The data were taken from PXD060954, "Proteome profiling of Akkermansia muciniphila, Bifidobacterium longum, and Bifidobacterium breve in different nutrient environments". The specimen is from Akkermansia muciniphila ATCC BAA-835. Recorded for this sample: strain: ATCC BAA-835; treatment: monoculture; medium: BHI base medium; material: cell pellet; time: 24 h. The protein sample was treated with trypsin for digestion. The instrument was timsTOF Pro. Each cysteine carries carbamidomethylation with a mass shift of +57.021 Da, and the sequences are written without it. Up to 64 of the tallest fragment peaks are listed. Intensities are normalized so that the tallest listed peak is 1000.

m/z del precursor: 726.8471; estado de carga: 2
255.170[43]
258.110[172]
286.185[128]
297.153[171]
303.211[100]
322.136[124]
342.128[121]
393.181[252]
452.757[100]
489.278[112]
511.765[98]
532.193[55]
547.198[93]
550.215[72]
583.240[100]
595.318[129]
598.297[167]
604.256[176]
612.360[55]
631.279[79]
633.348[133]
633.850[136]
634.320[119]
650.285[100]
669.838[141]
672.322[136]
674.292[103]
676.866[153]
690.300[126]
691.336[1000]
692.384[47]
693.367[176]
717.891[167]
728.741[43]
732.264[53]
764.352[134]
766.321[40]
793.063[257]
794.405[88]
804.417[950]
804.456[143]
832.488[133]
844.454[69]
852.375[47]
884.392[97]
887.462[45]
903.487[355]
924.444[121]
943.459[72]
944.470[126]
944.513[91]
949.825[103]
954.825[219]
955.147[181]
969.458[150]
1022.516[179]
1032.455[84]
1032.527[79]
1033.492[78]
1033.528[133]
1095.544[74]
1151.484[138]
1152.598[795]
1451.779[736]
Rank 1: GEAYEVLSDADKR
Reliability: 99%
Mods: none
Calculated monoisotopic mass: 1451.6892 Da
Precursor mass error: -6.6 ppm
Intensity explained: 30%
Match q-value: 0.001
Species: Akkermansia muciniphila
Order not shown by the fragments: G1-A3, S8-D9, A10-D11, K12-R13
Explained peaks: b3+ (258.110) | y2-NH3+ (286.185) | y2+ (303.211) | y4+ (489.278) | b5+ (550.215) | y10++ (598.297) | b6-H2O+ (631.279) | y6+ (691.336) | y7+ (804.417) | y8+ (903.487) | y9+ (1032.527)